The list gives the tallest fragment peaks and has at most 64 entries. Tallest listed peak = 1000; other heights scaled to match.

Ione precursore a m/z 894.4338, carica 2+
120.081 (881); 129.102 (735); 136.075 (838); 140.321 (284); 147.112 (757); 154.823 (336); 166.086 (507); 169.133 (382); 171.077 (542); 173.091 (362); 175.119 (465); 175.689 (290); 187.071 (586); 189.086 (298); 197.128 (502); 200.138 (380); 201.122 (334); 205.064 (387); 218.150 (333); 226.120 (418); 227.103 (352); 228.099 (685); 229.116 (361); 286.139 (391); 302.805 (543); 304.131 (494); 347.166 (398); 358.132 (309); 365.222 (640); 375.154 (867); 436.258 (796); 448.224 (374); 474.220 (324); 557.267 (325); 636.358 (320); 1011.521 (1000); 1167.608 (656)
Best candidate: STGEVM[Oxidation]GVGATFAQAFAK (prob. 0.99)
PTMs: oxidation on M6; Chemical formula: C78H122N20O26S; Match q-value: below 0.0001; Organism: Proteus mirabilis; Order taken from the database: S1-T2, G3-E4, G7-V8, G9-Q14
Labelled peaks: 120.081 = immonium F; 129.102 = y1-H2O; 147.112 = y1; 171.077 = b2-H2O; 173.091 = AT internal; 187.071 = GE internal; 189.086 = b2; 200.138 = y2-H2O; 201.122 = y2-NH3; 205.064 = M[Oxidation]G internal; 218.150 = y2; 228.099 = b3-H2O; 229.116 = EV internal; 286.139 = GEV internal; 304.131 = VM[Oxidation]G internal; 365.222 = y3; 375.154 = b4; 436.258 = y4; 474.220 = b5; 1011.521 = y10; 1167.608 = y12

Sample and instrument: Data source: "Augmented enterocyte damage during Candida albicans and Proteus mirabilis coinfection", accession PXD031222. Species in the dataset: Candida albicans and Proteus mirabilis HI4320. Sample conditions: strain: HI4320; medium: KBM cell culture medium; treatment: none (unconditioned medium); time: 5 h. The proteins were cleaved with trypsin. MS/MS acquired on Q Exactive HF.